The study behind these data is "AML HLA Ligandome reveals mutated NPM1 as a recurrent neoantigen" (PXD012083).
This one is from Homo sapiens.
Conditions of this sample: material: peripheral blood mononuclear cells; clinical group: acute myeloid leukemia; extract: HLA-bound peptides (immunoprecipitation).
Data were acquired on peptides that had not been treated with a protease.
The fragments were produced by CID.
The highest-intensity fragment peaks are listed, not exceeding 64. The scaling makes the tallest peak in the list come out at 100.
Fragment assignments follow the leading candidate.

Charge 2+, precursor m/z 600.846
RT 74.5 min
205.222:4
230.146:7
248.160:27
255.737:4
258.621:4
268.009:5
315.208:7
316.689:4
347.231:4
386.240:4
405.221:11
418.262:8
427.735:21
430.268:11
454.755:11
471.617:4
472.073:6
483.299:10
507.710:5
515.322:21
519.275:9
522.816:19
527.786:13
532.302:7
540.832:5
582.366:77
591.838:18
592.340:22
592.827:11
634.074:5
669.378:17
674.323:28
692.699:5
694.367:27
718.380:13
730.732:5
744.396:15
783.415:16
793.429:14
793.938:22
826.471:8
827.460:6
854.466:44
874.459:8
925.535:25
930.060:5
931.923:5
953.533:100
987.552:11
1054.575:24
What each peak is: 230.146 = y2-18, 248.160 = y2, 347.231 = y3, 418.262 = y4, 427.735 = b8^2, 483.299 = b5, 519.275 = b10-17^2, 527.786 = b10^2, 532.302 = y5, 591.838 = p-18^2, 592.340 = p-17^2, 669.378 = b6, 718.380 = y6, 783.415 = b7, 854.466 = b8, 874.459 = y8, 925.535 = a9, 953.533 = b9, 987.552 = y9, 1054.575 = b10
Proposed peptide: GRIGVWNAVTK
Est. probability: 99%
Calculated mass: 1199.6775 Da; Matched intensity: 53%; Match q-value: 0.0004; Source protein: SH3KBP1-binding protein 1 (SHKBP1, Q8TBC3); Organism: Homo sapiens; Neutral mass: 1199.677 Da; Order taken from the database: G1-R2, G4-V5